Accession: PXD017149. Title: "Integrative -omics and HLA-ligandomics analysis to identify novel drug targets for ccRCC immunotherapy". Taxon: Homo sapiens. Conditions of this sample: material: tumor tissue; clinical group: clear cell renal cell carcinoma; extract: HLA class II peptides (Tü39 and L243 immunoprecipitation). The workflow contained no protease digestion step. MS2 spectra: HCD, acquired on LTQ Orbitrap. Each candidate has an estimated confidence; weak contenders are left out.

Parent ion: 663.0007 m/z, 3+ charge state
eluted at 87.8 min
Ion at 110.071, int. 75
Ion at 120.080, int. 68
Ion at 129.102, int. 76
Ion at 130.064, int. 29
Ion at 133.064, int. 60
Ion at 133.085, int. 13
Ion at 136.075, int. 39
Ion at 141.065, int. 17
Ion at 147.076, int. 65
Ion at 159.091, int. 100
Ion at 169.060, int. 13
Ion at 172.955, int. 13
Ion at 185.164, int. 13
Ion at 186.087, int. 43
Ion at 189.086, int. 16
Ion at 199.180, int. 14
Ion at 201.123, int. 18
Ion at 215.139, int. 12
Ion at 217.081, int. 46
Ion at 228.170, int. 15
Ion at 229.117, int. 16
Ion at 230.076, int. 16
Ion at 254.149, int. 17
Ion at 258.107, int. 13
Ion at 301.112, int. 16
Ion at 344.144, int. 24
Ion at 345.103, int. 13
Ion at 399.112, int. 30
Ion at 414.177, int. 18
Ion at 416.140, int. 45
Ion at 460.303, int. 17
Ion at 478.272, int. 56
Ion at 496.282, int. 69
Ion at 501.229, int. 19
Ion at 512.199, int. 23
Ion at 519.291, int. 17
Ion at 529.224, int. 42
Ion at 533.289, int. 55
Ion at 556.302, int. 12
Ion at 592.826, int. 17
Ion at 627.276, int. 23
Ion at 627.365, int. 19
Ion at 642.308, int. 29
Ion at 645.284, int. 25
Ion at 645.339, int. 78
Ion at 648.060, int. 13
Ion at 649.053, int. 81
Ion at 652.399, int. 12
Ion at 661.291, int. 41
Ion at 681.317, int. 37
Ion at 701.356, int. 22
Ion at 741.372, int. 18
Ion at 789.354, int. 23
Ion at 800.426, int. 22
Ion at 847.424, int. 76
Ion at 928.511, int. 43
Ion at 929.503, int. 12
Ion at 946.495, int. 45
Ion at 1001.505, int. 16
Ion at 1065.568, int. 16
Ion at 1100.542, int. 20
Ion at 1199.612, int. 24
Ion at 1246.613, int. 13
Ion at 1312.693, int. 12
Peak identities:
- 147.076: y2
- 847.424: y8
- 946.495: y9
- 1246.613: y11
- 186.087: b2
- 301.112: b3
- 416.140: b4
- 529.224: b5
- 642.308: b6
- 741.372: b7
- 258.107: y3-H2O
- 169.060: b2-NH3
- 399.112: b4-NH3
- 512.199: b5-NH3
- 501.229: a5
- 344.144: internal DDI
- 345.103: internal NDD
- 159.091: imm. W
Sequences that fit: {"ANDDIIVNWVNRTLSEAG": 0.99}
Chemical formula: C85H135N25O30
Precursor error: -0.2 ppm
Bond coverage: 9 of 17
Species: Homo sapiens
Order taken from the database: A1-N2, N8-W9, N11-E16, A17-G18